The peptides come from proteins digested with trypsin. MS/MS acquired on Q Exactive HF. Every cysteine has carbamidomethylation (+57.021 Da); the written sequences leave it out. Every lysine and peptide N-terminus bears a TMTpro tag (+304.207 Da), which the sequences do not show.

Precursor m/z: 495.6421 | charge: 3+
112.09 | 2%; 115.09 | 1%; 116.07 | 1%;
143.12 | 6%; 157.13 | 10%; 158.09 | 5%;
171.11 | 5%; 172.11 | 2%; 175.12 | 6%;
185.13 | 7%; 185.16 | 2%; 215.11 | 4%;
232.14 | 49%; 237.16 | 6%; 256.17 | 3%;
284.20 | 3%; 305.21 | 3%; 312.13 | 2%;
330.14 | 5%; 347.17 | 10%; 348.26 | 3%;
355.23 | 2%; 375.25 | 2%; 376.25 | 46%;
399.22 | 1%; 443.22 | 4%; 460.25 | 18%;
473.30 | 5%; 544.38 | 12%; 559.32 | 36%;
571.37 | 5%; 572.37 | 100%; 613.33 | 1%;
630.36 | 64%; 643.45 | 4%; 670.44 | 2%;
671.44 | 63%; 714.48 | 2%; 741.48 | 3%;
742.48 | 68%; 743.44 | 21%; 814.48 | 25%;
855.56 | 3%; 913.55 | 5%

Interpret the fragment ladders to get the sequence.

Precursor neutral mass is 1483.904 Da (m/z 495.6421, charge state 3+).

y series | from C-terminus | start H2O + H+ (19.018):
y1 175.12: +156.10 = R
y2 232.14: +57.02 = G
y3 347.17: +115.03 = D
y4 460.25: +113.08 = L/I
y5 559.32: +99.07 = V
y6 630.36: +71.04 = A
y7 743.44: +113.08 = L/I
y8 814.48: +71.04 = A
y9 913.55: +99.07 = V
Gap from the last y ion to MH+: 571.36 = an unresolved gap

b series (read from the N-terminus; start 1.007, a proton):
b1 376.25: +375.24 = A with the terminal +304.21
b2 473.30: +97.05 = P
b3 572.37: +99.07 = V
b4 671.44: +99.07 = V
b5 742.48: +71.04 = A
b6 855.56: +113.08 = L/I

The matched peptide is APVVAIAVLDGR, calculated mass 1483.905 Da. The steps do not tell L from I, so the letters chosen there are not shown by the ladders.

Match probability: 99%
Annotated peaks: immonium R-NH3 at 112.09; internal-VA-CO at 143.12; internal-AI-CO at 157.13; y1-NH3 at 158.09; internal-VA at 171.11; y1 at 175.12; internal-AI at 185.13; y2-NH3 at 215.11; y2 at 232.14; internal-AIA at 256.17; internal-VAI at 284.20; tag ion at 305.21; y3-NH3 at 330.14; y3 at 347.17; a1 at 348.26; internal-VAIA at 355.23; b1 at 376.25; y4-NH3 at 443.22; y4 at 460.25; b2 at 473.30; a3 at 544.38; y5 at 559.32; b3 at 572.37; y6-NH3 at 613.33; y6 at 630.36; a4 at 643.45; b4 at 671.44; a5 at 714.48; b5 at 742.48; y7 at 743.44; y8 at 814.48; b6 at 855.56; y9 at 913.55